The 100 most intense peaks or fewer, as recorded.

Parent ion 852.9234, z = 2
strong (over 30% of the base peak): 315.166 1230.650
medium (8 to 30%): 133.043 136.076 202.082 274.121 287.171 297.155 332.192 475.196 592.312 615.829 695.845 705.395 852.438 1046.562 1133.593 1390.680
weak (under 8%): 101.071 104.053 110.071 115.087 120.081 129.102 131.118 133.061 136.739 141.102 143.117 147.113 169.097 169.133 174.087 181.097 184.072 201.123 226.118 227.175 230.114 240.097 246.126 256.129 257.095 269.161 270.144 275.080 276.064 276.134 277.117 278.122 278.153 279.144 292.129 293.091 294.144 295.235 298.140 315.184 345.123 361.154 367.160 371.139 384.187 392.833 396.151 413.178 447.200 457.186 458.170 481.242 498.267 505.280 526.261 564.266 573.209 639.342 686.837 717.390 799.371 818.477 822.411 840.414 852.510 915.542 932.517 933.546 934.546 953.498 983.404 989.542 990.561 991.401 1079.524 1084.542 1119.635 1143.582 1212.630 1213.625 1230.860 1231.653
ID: NSLC[+57.0215]PSGGNIISNLMK - 0.99
Modifications: carbamidomethylation on C4
Formula: C70H121N21O24S2
Intensity explained: 68%
Backbone bonds with an ion: 13 of 15
Source protein: Tetraspanin (CD81, A0A0B8RTU9)
Protein positions: 172-187
Species: Sus scrofa
Measured neutral mass: 1703.832 Da
Stretches of unproven order: N1-S2, N13-L14
Peak labels:
104.053,immonium M
129.102,y_1-H2O
133.043,immonium C(cam)
147.113,y_1
174.087,a_2
184.072,b_2-H2O
201.123,internal SL
202.082,b_2
227.175,internal II
246.126,internal LC[+57.0215]-CO
274.121,internal LC[+57.0215]
278.153,y_2
287.171,a_3
297.155,b_3-H2O
298.140,b_3-NH3
315.166,b_3
345.123,internal C[+57.0215]PS
361.154,internal SLC[+57.0215]
413.178,internal PSGGN
447.200,a_4
457.186,b_4-H2O
458.170,b_4-NH3
475.196,b_4
505.280,y_4
526.261,internal PSGGNI
592.312,y_5
615.829,y_12++
686.837,y_13-H2O++
695.845,y_13++
705.395,y_6
818.477,y_7
932.517,y_8
989.542,y_9
1046.562,y_10
1133.593,y_11
1212.630,y_12-H2O
1213.625,y_12-NH3
1230.650,y_12
1231.653,y_12 iso1
1390.680,y_13

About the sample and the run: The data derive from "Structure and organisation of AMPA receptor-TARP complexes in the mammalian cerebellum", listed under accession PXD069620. The sample was sourced from Sus scrofa domesticus. Sample details: material: cerebellar synaptosome AMPA receptor complexes; treatment: GluA4 nanobody (Nb74) pull-down. The peptides result from digestion with trypsin. Acquired on Q Exactive Plus with HCD.